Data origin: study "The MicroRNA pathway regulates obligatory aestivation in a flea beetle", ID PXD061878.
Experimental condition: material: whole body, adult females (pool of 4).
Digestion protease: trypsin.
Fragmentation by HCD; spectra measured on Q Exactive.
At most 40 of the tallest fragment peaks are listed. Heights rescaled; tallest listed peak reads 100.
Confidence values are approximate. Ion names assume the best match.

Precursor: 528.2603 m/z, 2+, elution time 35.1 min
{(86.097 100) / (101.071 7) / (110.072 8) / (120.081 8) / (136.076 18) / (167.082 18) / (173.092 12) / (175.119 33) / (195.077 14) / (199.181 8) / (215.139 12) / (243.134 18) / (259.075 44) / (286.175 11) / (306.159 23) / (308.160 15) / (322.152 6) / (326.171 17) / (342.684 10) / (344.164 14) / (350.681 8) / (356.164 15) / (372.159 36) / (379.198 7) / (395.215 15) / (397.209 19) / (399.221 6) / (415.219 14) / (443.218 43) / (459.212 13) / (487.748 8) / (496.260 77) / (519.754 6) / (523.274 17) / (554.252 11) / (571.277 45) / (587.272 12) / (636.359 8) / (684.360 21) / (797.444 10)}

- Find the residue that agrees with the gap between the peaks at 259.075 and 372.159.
  Peak-to-peak difference 113.084; matches leucine or isoleucine (L/I), residue mass 113.084.

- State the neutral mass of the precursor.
  1054.506 Da, the result of (m/z minus 1.00728) times 2.

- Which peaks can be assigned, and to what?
  175.119 -> y1; 306.159 -> y2; 443.218 -> y3; 571.277 -> y4; 684.360 -> y5; 342.684 -> y5^2; 797.444 -> y6; 259.075 -> b2; 372.159 -> b3; 554.252 -> y4-17; 195.077 -> b2-64; 308.160 -> b3-64; 344.164 -> a3; 496.260 -> precursor-64^2; 86.097 -> immonium L/I; 101.071 -> immonium Q; 110.072 -> immonium H

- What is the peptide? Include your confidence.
  [Gln->pyro-Glu]-QM[Oxidation]LLQHMR
Chance of being right: 0.99

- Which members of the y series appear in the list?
  y1, y2, y3, y4, y5 and y6.

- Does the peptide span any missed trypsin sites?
  No site was missed.

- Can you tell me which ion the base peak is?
  At m/z 86.097 the ion is immonium L/I, which denotes the immonium ion of leucine or isoleucine.

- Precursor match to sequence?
  Calculated m/z 528.2599 implies an error of +0.8 ppm.